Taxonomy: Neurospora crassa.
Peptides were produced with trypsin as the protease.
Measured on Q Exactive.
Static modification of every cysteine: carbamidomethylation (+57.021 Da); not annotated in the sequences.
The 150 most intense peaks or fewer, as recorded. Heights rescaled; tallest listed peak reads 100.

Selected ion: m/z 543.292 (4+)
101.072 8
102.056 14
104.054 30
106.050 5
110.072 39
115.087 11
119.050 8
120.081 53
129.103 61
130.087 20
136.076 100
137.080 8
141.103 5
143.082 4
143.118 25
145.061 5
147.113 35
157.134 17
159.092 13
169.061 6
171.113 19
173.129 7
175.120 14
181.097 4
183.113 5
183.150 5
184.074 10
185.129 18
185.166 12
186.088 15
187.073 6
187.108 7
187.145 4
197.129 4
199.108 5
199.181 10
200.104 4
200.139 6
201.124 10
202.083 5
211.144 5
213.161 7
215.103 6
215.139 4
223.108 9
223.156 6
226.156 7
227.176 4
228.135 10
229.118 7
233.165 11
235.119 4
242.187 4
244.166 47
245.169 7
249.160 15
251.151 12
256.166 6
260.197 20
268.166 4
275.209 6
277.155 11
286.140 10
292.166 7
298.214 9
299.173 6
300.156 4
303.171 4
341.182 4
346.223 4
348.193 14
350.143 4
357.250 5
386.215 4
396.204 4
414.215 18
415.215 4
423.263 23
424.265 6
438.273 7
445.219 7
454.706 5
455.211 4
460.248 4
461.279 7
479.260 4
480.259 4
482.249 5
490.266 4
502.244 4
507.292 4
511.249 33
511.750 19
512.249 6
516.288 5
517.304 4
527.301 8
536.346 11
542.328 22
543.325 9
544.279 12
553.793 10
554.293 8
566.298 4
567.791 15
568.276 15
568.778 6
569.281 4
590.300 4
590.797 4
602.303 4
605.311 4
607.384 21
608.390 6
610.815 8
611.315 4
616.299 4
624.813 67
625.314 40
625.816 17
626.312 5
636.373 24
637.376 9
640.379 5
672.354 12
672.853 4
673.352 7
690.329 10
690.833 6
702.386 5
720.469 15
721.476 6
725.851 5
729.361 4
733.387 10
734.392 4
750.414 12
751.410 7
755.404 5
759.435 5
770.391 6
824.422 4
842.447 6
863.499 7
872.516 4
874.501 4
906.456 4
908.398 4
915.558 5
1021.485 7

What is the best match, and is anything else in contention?
LGDMVRPHDINMALAIYLK, probability 99%

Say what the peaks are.
y(1) at 147.113, y(2) at 260.197, y(3) at 423.263, y(4) at 536.346, y(5) at 607.384, y(6) at 720.469, b(2) at 171.113, b(3) at 286.140, b(6) at 672.354, b(8) at 906.456, b(9) at 1021.485, b(9)^2+ at 511.249, b(10)^2+ at 567.791, b(11)^2+ at 624.813, b(12)^2+ at 690.329, b(13)^2+ at 725.851, y(1)-H2O at 129.103, y(1)-NH3 at 130.087, y(2)-H2O at 242.187, b(8)-NH3^2+ at 445.219, b(9)-H2O^2+ at 502.244, b(11)-NH3^2+ at 616.299, a(2) at 143.118, int(AL-CO) at 157.134, int(AL) at 185.129, int(IN-CO) at 200.139, int(DI-CO) at 201.124, int(IN) at 228.135, int(DI) at 229.118, int(PH) at 235.119, int(IY-CO) at 249.160, int(ALA) at 256.166, int(IY) at 277.155, int(LAI) at 298.214, int(AIY) at 348.193, int(LAIY) at 461.279, M immonium at 104.054, H immonium at 110.072, Y immonium at 136.076, Y immonium isotope at 137.080, y(3) isotope at 424.265, b(9)^2+ isotope at 511.750, b(9)^2+ 2nd isotope at 512.249, y(5) isotope at 608.390, b(11)^2+ isotope at 625.314, b(11)^2+ 2nd isotope at 625.816, b(11)^2+ 3rd isotope at 626.312, b(6) isotope at 673.352, b(12)^2+ isotope at 690.833, y(6) isotope at 721.476